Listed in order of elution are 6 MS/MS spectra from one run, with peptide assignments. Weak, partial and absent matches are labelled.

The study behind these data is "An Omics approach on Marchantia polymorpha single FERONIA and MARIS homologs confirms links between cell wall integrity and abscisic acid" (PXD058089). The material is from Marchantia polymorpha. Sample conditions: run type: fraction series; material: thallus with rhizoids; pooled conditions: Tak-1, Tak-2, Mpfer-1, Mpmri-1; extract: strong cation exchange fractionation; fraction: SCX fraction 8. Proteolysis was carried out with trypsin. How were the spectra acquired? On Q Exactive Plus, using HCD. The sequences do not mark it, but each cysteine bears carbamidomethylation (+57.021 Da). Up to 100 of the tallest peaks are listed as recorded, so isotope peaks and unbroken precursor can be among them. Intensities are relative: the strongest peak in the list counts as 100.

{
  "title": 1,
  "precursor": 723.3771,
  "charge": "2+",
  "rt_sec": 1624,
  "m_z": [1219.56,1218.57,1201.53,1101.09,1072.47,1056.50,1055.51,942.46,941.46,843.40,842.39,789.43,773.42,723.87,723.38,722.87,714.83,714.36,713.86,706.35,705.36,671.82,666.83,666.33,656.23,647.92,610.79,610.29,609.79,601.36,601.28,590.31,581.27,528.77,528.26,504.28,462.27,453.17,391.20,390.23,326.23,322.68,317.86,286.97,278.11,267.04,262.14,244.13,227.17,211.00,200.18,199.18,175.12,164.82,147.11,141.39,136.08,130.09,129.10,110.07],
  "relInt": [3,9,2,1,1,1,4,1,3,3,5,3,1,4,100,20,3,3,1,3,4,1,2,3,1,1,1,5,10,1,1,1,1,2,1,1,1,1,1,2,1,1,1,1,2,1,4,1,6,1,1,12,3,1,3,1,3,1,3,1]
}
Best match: IIYNVHDEAKDK with an M+1 precursor
How sure: 99%
Other candidates: none close
Share of listed intensity explained: 84% | Bond coverage: 9 of 11 | Measured neutral mass: 1444.740 Da (M+1 peak) | Order not fixed by the main ion series: H6-D7, E8-A9
Explained peaks: 110.07 (imm H), 129.10 (y1-H2O), 130.09 (y1-NH3), 136.08 (imm Y), 147.11 (y1), 199.18 (a2), 200.18 (a2 M+1), 227.17 (b2), 244.13 (y2-H2O), 262.14 (y2), 278.11 (internal YN), 390.23 (b3), 391.20 (internal IYN), 453.17 (internal HDEA), 504.28 (b4), 528.26 (b9^2+), 528.77 (b9^2+ M+1), 590.31 (y5), 601.28 (y10-NH3^2+), 609.79 (y10^2+), 610.29 (y10^2+ M+1), 610.79 (y10^2+ M+2), 666.33 (y11^2+), 666.83 (y11^2+ M+1), 713.86 (parent-H2O^2+), 714.36 (parent-NH3^2+), 722.87 (parent^2+), 723.38 (parent^2+ M+1), 842.39 (y7), 843.40 (y7 M+1), 941.46 (y8), 942.46 (y8 M+1), 1055.51 (b9), 1056.50 (b9 M+1), 1201.53 (y10-NH3), 1218.57 (y10)

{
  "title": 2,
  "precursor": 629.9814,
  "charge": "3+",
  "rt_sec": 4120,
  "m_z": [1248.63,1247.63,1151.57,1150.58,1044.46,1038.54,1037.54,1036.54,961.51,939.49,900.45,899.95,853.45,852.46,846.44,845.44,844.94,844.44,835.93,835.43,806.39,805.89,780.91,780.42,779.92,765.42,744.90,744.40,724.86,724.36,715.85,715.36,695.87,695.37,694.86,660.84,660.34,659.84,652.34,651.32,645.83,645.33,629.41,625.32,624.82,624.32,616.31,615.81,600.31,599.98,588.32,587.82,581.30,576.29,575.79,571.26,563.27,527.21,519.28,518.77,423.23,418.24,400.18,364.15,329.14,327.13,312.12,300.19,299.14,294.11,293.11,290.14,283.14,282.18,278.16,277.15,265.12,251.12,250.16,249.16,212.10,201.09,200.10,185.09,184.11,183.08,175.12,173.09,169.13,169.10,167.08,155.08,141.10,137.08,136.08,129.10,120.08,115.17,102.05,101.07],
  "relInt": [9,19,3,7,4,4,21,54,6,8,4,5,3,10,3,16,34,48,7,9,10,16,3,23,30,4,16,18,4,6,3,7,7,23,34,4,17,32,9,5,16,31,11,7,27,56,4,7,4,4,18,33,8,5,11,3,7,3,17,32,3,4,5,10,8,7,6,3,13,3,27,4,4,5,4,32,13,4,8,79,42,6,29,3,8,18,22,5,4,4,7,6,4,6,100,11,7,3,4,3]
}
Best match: LYYEAPNPSSLAYKDR with an M+1 precursor
How sure: 99%
Other candidates: none close
Share of listed intensity explained: 63% | Bond coverage: 14 of 15 | Source protein: FAD-binding FR-type domain-containing protein (Mp_1g22640, A0AAF6AT68) | Measured neutral mass: 1886.922 Da (M+1 peak) | Order not fixed by the main ion series: L1-Y2
Explained peaks: 102.05 (imm E), 136.08 (imm Y), 137.08 (imm Y M+1), 141.10 (internal AP-CO), 167.08 (internal PS-H2O), 169.10 (internal AP), 173.09 (internal EA-CO), 175.12 (y1), 183.08 (internal EA-H2O), 184.11 (internal PN-CO), 185.09 (internal PS), 201.09 (internal EA), 212.10 (internal PN), 249.16 (a2), 250.16 (a2 M+1), 265.12 (internal YE-CO), 277.15 (b2), 278.16 (b2 M+1), 283.14 (internal APN), 290.14 (y2), 293.11 (internal YE), 294.11 (internal YE M+1), 299.14 (internal YY-CO), 327.13 (internal YY), 364.15 (internal YEA), 418.24 (y3), 518.77 (y9^2+), 519.28 (y9^2+ M+1), 527.21 (internal YYEA), 575.79 (y10^2+), 576.29 (y10^2+ M+1), 581.30 (y4), 615.81 (y11-NH3^2+), 616.31 (y11-NH3^2+ M+1), 624.32 (y11^2+), 624.82 (y11^2+ M+1), 625.32 (y11^2+ M+2), 651.32 (y12-NH3^2+), 652.34 (y5), 659.84 (y12^2+), 660.34 (y12^2+ M+1), 660.84 (y12^2+ M+2), 715.36 (y13-H2O^2+), 715.85 (y13-H2O^2+ M+1), 724.36 (y13^2+), 724.86 (y13^2+ M+1), 765.42 (y6), 805.89 (y14^2+), 806.39 (y14^2+ M+1), 835.43 (y7-NH3), 852.46 (y7), 939.49 (y8), 1036.54 (y9), 1037.54 (y9 M+1), 1038.54 (y9 M+2), 1150.58 (y10), 1151.57 (y10 M+1), 1247.63 (y11), 1248.63 (y11 M+1)

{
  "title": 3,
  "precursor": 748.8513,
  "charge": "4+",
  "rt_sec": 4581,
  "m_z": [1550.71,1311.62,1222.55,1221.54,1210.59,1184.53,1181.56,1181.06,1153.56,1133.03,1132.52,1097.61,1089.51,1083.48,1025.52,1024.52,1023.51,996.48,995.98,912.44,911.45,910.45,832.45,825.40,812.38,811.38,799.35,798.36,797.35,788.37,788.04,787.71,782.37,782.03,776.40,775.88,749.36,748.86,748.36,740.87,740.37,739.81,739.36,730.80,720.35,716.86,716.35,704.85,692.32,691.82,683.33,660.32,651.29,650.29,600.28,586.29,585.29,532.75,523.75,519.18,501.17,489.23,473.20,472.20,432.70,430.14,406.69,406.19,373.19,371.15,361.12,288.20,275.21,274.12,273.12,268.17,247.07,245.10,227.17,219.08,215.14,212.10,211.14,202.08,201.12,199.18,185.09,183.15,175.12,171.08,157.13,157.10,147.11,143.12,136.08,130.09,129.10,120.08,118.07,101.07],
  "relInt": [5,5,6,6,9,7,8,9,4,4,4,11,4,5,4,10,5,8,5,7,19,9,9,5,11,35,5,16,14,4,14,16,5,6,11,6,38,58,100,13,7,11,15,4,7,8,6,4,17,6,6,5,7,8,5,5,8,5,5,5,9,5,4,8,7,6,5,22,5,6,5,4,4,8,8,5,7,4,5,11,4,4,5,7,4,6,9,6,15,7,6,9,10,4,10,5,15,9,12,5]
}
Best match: DMNSALPSAN[Deamidated]GGEHLLSITSGQPNSGGSHR
How sure: 70%
Other candidates: none close
Measured neutral mass: 2991.376 Da
Explained peaks: 101.07 (imm Q), 175.12 (y1), 202.08 (internal SGG), 219.08 (a2), 247.07 (b2), 273.12 (internal NSA), 361.12 (b3), 371.15 (internal PSAN[Deamidated]), 406.19 (y8^2+), 406.69 (y8^2+ M+1), 430.14 (b4-H2O), 501.17 (b5-H2O), 519.18 (b5), 600.28 (y6), 739.81 (b15-NH3^2+), 740.87 (y15-NH3^2+), 787.71 (y24^3+), 788.04 (y24^3+ M+1), 788.37 (y24^3+ M+2), 798.36 (b8-H2O), 811.38 (y8), 812.38 (y8 M+1), 825.40 (y25^3+), 995.98 (y20^2+), 996.48 (y10), 1083.48 (y11), 1132.52 (y23^2+), 1133.03 (y23^2+ M+1), 1181.06 (y24^2+), 1181.56 (y24^2+ M+1), 1184.53 (y12)

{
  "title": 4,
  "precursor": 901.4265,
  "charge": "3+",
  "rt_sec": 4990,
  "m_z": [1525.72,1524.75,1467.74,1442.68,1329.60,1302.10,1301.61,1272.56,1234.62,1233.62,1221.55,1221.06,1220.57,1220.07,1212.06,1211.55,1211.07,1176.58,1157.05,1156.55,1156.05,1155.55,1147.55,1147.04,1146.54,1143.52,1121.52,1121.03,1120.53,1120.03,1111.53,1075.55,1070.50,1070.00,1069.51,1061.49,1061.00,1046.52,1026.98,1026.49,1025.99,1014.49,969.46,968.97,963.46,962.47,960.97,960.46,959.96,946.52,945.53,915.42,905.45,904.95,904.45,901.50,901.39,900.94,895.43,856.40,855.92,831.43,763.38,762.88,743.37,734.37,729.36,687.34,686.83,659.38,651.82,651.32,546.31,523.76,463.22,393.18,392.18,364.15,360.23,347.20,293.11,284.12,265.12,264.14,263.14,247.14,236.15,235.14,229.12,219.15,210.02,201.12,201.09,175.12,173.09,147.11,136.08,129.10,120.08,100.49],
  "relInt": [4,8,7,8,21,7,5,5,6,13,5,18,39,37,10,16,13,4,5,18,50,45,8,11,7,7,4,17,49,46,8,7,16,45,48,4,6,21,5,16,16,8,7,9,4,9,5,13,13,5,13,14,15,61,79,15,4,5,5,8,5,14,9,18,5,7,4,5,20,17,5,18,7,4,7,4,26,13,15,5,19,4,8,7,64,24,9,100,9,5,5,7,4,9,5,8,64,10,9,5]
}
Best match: VYEATSNEPWGPHGTLMGDIAQATR with an M+1 precursor
How sure: 99%
Other candidates: none close
Share of listed intensity explained: 78% | Bond coverage: 17 of 24 | Measured neutral mass: 2701.258 Da (M+1 peak) | Order not fixed by the main ion series: V1-Y2, P12-H13, G14-T15, G18-D19, I20-Q22, A23-T24
Explained peaks: 136.08 (imm Y), 173.09 (internal AT), 175.12 (y1), 201.09 (internal EA), 201.12 (internal DI-CO), 229.12 (internal DI), 235.14 (a2), 236.15 (a2 M+1), 263.14 (b2), 264.14 (b2 M+1), 265.12 (internal YE-CO), 293.11 (internal YE), 347.20 (y3), 364.15 (internal YEA), 392.18 (b3), 393.18 (b3 M+1), 463.22 (b4), 659.38 (y6), 734.37 (y14^2+), 762.88 (y15^2+), 763.38 (y15^2+ M+1), 831.43 (y8), 855.92 (y16^2+), 904.45 (y17^2+), 904.95 (y17^2+ M+1), 905.45 (y17^2+ M+2), 959.96 (y18-H2O^2+), 960.46 (y18-H2O^2+ M+1), 960.97 (y18-H2O^2+ M+2), 962.47 (y9), 968.97 (y18^2+), 969.46 (y18^2+ M+1), 1025.99 (y19^2+), 1026.49 (y19^2+ M+1), 1026.98 (y19^2+ M+2), 1061.00 (y20-NH3^2+), 1069.51 (y20^2+), 1070.00 (y20^2+ M+1), 1070.50 (y20^2+ M+2), 1075.55 (y10), 1120.03 (y21^2+), 1120.53 (y21^2+ M+1), 1121.03 (y21^2+ M+2), 1121.52 (y21^2+ M+3), 1146.54 (y22-H2O^2+), 1147.04 (y22-NH3^2+), 1147.55 (y22-NH3^2+ M+1), 1155.55 (y22^2+), 1156.05 (y22^2+ M+1), 1156.55 (y22^2+ M+2), 1157.05 (y22^2+ M+3), 1211.07 (y23-H2O^2+), 1211.55 (y23-NH3^2+), 1212.06 (y23-NH3^2+ M+1), 1220.07 (y23^2+), 1220.57 (y23^2+ M+1), 1233.62 (y12), 1234.62 (y12 M+1), 1467.74 (y14), 1524.75 (y15)

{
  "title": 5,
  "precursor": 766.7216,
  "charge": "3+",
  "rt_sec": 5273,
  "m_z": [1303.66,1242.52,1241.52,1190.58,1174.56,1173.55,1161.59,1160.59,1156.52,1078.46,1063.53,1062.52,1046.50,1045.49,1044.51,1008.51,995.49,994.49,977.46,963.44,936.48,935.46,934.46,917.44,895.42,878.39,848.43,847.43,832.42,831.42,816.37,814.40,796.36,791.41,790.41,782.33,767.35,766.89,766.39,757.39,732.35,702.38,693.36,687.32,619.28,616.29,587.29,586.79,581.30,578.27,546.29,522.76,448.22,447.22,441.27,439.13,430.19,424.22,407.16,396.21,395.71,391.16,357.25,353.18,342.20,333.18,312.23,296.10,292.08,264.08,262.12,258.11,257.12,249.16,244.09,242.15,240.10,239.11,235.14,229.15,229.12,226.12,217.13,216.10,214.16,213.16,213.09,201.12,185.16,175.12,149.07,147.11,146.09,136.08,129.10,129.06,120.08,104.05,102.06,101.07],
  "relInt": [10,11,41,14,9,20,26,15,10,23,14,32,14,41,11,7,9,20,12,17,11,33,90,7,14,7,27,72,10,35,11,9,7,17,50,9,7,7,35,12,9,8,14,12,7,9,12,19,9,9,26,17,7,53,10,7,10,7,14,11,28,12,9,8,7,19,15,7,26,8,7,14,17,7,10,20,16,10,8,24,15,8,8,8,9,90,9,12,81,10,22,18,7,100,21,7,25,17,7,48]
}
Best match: VLVEFNEYLQQSGPFVNGEK with an M+1 precursor
How sure: 99%
Other candidates: none close
Share of listed intensity explained: 72% | Bond coverage: 16 of 19 | Source protein: GST N-terminal domain-containing protein (AXG93_2884s1010, A0A176WL13) | Measured neutral mass: 2297.143 Da (M+1 peak) | Order not fixed by the main ion series: V1-L2, F5-N6, G18-E19
Explained peaks: 101.07 (imm Q), 102.06 (imm E), 120.08 (imm F), 129.10 (y1-H2O), 136.08 (imm Y), 147.11 (y1), 185.16 (a2), 201.12 (internal VE-CO), 213.16 (b2), 214.16 (b2 M+1), 216.10 (internal QS), 229.12 (internal VE), 242.15 (internal LQ), 244.09 (internal NE), 257.12 (internal QQ), 262.12 (internal FN), 312.23 (b3), 333.18 (y3), 342.20 (internal LVE), 391.16 (internal EFN), 395.71 (y7^2+), 396.21 (y7^2+ M+1), 407.16 (internal NEY), 424.22 (y8^2+), 430.19 (y4-NH3), 441.27 (b4), 447.22 (y4), 448.22 (y4 M+1), 522.76 (y10-H2O^2+), 546.29 (y5), 586.79 (y11-H2O^2+), 587.29 (y11-H2O^2+ M+1), 693.36 (y6), 702.38 (b6), 766.39 (parent^3+), 790.41 (y7), 791.41 (y7 M+1), 814.40 (b7-NH3), 831.42 (b7), 832.42 (b7 M+1), 847.43 (y8), 848.43 (y8 M+1), 934.46 (y9), 935.46 (y9 M+1), 977.46 (b8-NH3), 994.49 (b8), 995.49 (b8 M+1), 1044.51 (y10-H2O), 1045.49 (y10-NH3), 1046.50 (y10-NH3 M+1), 1062.52 (y10), 1063.53 (y10 M+1), 1173.55 (y11-NH3), 1174.56 (y11-NH3 M+1), 1190.58 (y11), 1303.66 (y12)

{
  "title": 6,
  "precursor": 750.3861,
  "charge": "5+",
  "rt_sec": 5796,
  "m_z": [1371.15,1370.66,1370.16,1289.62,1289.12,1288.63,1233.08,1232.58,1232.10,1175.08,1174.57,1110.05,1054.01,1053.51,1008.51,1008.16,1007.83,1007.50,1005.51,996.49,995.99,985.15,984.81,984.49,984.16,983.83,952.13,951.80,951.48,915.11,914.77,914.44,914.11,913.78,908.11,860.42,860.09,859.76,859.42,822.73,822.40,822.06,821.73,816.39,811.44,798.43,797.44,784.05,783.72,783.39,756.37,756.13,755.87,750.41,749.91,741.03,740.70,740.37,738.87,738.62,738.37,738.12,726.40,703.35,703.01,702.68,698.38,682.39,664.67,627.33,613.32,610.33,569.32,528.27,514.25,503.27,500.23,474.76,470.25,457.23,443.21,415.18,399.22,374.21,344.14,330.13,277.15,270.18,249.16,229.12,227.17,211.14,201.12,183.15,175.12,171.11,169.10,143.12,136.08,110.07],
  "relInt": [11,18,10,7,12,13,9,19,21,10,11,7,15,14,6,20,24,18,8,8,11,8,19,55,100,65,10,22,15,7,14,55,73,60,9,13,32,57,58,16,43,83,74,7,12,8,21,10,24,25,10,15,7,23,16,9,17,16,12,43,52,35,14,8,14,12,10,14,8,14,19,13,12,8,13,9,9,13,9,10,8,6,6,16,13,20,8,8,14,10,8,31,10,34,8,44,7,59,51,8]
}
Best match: AVVDDILAPLYLDEIDEELREDTLGHEIVHSAR with an M+2 precursor
How sure: 99%
Other candidates: none close
Share of listed intensity explained: 80% | Bond coverage: 22 of 32 | Source protein: MI domain-containing protein (AXG93_4343s1630, A0A176VVE9) | Measured neutral mass: 3746.894 Da (M+2 peak) | Order not fixed by the main ion series: A1-V2, E17-D22, T23-L24, H30-A32
Explained peaks: 110.07 (imm H), 136.08 (imm Y), 143.12 (a2), 169.10 (internal AP), 171.11 (b2), 175.12 (y1), 183.15 (internal PL-CO), 201.12 (internal DI-CO), 211.14 (internal PL), 227.17 (internal IL), 229.12 (internal DI), 249.16 (internal LY-CO), 270.18 (b3), 277.15 (internal LY), 330.13 (internal VDD), 344.14 (internal DDI), 374.21 (internal PLY), 443.21 (internal VDDI), 457.23 (internal DDIL), 470.25 (y4), 474.76 (y8^2+), 500.23 (b5), 503.27 (y9^2+), 569.32 (y5), 610.33 (y11^2+), 613.32 (b6), 682.39 (y6), 702.68 (y18^3+), 703.01 (y18^3+ M+1), 703.35 (y18^3+ M+2), 726.40 (b7), 740.37 (y19^3+), 740.70 (y19^3+ M+1), 741.03 (y19^3+ M+2), 783.39 (y20^3+), 783.72 (y20^3+ M+1), 784.05 (y20^3+ M+2), 797.44 (b8), 811.44 (y7), 821.73 (y21^3+), 822.06 (y21^3+ M+1), 822.40 (y21^3+ M+2), 822.73 (y21^3+ M+3), 859.42 (y22^3+), 859.76 (y22^3+ M+1), 860.09 (y22^3+ M+2), 860.42 (y22^3+ M+3), 913.78 (y23^3+), 914.11 (y23^3+ M+1), 914.44 (y23^3+ M+2), 914.77 (y23^3+ M+3), 951.48 (y24^3+), 951.80 (y24^3+ M+1), 983.83 (y25^3+), 984.16 (y25^3+ M+1), 984.49 (y25^3+ M+2), 995.99 (y17^2+), 996.49 (y17^2+ M+1), 1005.51 (y9), 1007.50 (y26^3+), 1007.83 (y26^3+ M+1), 1008.16 (y26^3+ M+2), 1053.51 (y18^2+), 1054.01 (y18^2+ M+1), 1110.05 (y19^2+), 1174.57 (y20^2+), 1175.08 (y20^2+ M+1), 1232.10 (y21^2+), 1288.63 (y22^2+), 1370.16 (y23^2+), 1370.66 (y23^2+ M+1)